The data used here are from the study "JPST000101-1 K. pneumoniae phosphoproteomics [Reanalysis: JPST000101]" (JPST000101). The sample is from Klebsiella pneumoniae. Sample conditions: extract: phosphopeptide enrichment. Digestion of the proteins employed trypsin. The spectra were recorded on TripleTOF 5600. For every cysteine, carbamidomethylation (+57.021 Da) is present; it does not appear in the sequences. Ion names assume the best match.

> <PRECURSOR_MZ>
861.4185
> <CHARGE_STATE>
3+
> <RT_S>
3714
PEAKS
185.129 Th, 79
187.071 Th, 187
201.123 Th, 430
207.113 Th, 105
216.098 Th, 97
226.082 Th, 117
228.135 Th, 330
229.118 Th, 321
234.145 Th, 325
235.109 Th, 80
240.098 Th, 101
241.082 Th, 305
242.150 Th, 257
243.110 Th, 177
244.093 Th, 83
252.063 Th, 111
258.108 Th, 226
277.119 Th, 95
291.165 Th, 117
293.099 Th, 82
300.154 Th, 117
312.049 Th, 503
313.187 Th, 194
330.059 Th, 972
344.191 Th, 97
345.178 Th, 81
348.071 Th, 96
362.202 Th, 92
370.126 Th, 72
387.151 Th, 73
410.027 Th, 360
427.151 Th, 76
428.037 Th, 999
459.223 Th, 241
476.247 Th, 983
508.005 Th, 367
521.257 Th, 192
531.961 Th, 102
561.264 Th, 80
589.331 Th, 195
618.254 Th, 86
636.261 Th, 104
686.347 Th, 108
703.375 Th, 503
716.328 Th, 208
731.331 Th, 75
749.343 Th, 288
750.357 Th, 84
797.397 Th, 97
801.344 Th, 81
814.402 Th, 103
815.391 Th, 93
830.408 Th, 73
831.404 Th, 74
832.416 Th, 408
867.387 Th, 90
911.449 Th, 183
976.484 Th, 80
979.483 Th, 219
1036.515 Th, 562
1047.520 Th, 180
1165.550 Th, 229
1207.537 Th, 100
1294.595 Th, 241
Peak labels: 185.13 internal-AL; 187.07 internal-GE; 207.11 a2; 216.10 internal-SQ; 226.08 internal-EN-H2O; 228.14 internal-VQ; 234.15 y2; 235.11 b2; 240.10 internal-QE-H2O; 242.15 internal-LQ; 243.11 internal-NQ; 244.09 internal-EN; 258.11 internal-QE; 277.12 internal-FE; 300.15 internal-GEI; 313.19 internal-QAL; 344.19 y3-H2O; 345.18 y3-NH3; 362.20 y3; 387.15 internal-QEE; 459.22 y4-NH3; 476.25 y4; 589.33 y5; 618.25 b6-H2O; 636.26 b6; 686.35 y6-NH3; 703.38 y6; 731.33 b7-H2O; 749.34 b7; 814.40 y7-H2O; 815.39 y7-NH3; 830.41 b8-H2O; 831.40 b8-H2O iso1; 832.42 y7; 976.48 b9; 979.48 y8; 1036.52 y9; 1047.52 b10; 1165.55 y10; 1294.60 y11
First choice: FSSQGEIVQALQEEGFENINQSK [99%]
Mods: none; Formula: C111H172N30O41; Theoretical neutral mass: 2581.2296 Da; Precursor mass error: +1.6 ppm; Bond coverage: 15 of 22; Protein: Arginine repressor (argR, A6TEQ4); Residues: 23-45; Species: Klebsiella pneumoniae; Observed mass: 2581.234 Da